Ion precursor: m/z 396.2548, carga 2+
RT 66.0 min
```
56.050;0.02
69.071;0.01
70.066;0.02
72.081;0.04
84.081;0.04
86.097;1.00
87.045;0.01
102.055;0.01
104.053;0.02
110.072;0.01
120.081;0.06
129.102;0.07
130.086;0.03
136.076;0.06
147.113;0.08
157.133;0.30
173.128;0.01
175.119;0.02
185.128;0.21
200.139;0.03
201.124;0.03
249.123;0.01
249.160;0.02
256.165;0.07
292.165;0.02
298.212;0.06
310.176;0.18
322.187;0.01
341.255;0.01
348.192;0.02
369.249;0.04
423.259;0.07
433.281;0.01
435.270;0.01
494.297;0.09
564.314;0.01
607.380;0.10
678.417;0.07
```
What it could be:
1) LAIALYK (99%)
Formula: C39H66N8O9
Calculated monoisotopic mass: 790.4953 Da
Precursor error: -0.3 ppm
Matched intensity: 88%
Bonds covered: 6 of 6
Residues the ladder does not order: none
Identified fragments: 86.097 = L/I immonium, 157.133 = a2, 185.128 = b2, 310.176 = y2, 607.380 = y5, 494.297 = y4, 147.113 = y1, 256.165 = internal-AIA, 129.102 = y1-H2O, 423.259 = y3, 678.417 = y6, 298.212 = b3, 136.076 = Y immonium, 84.081 = K-NH3 immonium, 369.249 = b4, 130.086 = y1-NH3, 292.165 = y2-H2O, 348.192 = internal-ALY, 341.255 = a4

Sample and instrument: The sample was prepared from Dicentrarchus labrax. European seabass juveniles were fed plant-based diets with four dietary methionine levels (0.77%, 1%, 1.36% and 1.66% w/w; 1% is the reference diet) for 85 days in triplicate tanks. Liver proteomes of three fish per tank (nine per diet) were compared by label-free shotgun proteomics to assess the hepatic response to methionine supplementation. Sample details: material: liver; time: 85 days of feeding. The protein sample was treated with trypsin for digestion. Source instrument: Q Exactive.